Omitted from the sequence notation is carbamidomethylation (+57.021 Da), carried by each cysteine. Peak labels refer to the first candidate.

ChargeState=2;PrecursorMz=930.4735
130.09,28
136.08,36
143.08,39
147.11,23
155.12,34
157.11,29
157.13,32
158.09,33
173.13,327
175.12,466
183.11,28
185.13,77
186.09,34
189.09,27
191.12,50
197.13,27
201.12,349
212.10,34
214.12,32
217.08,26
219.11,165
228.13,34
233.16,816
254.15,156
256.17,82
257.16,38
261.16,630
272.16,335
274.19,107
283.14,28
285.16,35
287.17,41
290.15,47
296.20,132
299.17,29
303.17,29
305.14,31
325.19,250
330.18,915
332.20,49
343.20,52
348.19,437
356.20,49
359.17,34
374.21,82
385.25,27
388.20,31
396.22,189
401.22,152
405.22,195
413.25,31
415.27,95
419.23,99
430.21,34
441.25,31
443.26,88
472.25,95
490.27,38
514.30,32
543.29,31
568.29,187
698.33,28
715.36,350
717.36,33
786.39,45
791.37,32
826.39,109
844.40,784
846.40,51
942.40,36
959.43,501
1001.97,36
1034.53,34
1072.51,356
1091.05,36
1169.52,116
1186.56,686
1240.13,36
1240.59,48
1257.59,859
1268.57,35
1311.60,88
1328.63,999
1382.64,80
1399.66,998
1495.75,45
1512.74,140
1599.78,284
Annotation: 175.12: y1 +R; 274.19: y2 +V; 405.22: y3 +M; 568.29: y4 +Y; 715.36: y5 +F; 844.40: y6 +E; 959.43: y7 +D; 1072.51: y8 +L; 1186.56: y9 +N; 1257.59: y10 +A; 1328.63: y11 +A; 1399.66: y12 +A; 1512.74: y13 +I; 1599.78: y14 +S; 261.16: b2 +FL; 348.19: b3 +S; 157.11: y1-H2O; 158.09: y1-NH3; 257.16: y2-NH3; 388.20: y3-NH3; 698.33: y5-NH3; 826.39: y6-H2O; 942.40: y7-NH3; 1169.52: y9-NH3; 1311.60: y11-NH3; 1382.64: y12-NH3; 330.18: b3-H2O; 443.26: b4-H2O; 514.30: b5-H2O; 233.16: a2; 143.08: internal AA; 157.13: internal IA-CO; 173.13: internal LS-CO; 183.11: internal LS-H2O; 185.13: internal IA; 186.09: internal AN; 201.12: internal LS; 214.12: internal AAA; 228.13: internal NL; 254.15: internal SIA-H2O; 256.17: internal IAA; 272.16: internal SIA; 299.17: internal ANL; 343.20: internal SIAA; 136.08: immonium Y
Possible peptides:
1) FLSIAAANLDEFYMVR [99%]
Modified residues: none
Molecular formula: C86H130N20O24S
Theoretical neutral mass: 1858.9288 Da
Precursor mass error: +2.0 ppm
Intensity explained: 83%
Backbone bonds with an ion: 14 of 15
Order not fixed by the main ion series: F1-L2

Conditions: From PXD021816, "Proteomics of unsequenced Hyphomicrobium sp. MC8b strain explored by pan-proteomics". Sample source (organism): Hyphomicrobium sp. MC8b. Sample conditions: strain: MC8b; material: cells; medium: mineral minimal medium; time: exponential phase; genome: PRJEB40967. Enzyme used for proteolysis: trypsin. The mass spectrometer was Q Exactive HF.